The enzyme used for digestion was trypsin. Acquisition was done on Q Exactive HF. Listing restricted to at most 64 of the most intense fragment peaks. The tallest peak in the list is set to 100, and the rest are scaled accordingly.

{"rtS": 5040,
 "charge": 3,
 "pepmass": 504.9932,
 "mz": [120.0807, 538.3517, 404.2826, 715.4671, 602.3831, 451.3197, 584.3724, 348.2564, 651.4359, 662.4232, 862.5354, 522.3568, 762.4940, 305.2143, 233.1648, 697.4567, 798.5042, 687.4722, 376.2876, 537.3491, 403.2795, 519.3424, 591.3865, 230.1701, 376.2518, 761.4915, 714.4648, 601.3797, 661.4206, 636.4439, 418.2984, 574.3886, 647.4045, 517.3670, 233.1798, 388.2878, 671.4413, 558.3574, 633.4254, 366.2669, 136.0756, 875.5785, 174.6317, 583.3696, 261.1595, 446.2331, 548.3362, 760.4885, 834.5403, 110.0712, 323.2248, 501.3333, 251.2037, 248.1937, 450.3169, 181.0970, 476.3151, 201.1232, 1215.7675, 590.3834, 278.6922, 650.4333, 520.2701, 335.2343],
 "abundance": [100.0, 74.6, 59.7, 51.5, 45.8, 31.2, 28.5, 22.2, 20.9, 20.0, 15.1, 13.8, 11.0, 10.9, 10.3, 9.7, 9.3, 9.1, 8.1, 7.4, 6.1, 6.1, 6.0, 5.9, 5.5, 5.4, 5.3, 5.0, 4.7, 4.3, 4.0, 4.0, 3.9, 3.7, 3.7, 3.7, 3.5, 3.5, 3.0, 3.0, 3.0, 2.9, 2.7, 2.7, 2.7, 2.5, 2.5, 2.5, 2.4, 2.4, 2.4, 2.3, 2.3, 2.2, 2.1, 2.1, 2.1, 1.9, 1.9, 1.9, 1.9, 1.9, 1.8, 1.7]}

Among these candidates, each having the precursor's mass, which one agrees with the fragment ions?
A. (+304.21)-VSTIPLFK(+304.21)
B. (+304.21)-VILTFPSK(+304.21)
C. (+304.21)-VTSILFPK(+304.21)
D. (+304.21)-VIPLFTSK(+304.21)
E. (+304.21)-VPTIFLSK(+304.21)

(+304.21)-VPTIFLSK(+304.21), listed as E.

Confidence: 99%
Peak assignments:
120.08 → imm(F)
201.12 → internal LS
233.16 → internal IF-CO
261.16 → internal IF
305.21 → intact tag
376.29 → a1
404.28 → b1
451.32 → y1
501.33 → b2
538.35 → y2
574.39 → a3
584.37 → b3-H2O
602.38 → b3
633.43 → y3-H2O
651.44 → y3
687.47 → a4
697.46 → b4-H2O
715.47 → b4
798.50 → y4
834.54 → a5
862.54 → b5